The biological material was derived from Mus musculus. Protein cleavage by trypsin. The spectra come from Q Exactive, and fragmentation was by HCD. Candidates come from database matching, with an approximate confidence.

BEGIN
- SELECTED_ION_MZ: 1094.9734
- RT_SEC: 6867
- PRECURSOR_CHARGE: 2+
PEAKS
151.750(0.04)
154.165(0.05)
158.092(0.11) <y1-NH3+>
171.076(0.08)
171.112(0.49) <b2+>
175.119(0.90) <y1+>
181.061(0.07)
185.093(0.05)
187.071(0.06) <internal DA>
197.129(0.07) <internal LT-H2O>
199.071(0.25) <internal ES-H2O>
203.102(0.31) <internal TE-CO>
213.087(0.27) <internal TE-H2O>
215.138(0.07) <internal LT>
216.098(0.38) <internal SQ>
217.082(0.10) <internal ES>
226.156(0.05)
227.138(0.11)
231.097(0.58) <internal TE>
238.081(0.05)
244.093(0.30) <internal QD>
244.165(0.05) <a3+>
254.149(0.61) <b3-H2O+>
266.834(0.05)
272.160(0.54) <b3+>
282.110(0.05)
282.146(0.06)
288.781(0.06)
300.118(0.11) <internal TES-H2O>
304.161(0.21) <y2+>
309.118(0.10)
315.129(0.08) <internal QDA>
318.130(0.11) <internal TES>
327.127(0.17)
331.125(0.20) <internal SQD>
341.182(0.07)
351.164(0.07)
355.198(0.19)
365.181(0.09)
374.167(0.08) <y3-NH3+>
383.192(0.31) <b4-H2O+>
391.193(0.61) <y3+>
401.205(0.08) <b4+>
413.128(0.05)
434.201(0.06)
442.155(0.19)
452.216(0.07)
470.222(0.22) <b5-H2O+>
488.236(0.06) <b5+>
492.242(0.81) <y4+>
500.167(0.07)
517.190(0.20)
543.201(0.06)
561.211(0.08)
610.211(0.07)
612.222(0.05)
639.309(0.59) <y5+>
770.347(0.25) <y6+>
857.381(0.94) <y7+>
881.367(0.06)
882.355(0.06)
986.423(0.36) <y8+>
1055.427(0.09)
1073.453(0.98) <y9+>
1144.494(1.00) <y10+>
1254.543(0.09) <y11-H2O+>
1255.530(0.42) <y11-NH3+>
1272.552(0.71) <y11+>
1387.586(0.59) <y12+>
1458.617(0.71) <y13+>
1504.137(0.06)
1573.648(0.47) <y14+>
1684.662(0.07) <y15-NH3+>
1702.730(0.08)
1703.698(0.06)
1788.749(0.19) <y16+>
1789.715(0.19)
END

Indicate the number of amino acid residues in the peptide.
A total of 20 residues.

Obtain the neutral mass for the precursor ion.
In daltons, 2187.932, from (m/z − 1.00728) × 2.

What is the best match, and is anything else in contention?
1. GLTESQDADQASESMFTSER (confidence 0.99)

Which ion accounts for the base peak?
Peak at m/z 1144.494, assigned y10+: the last 10 residues (ASESMFTSER), charge 1+.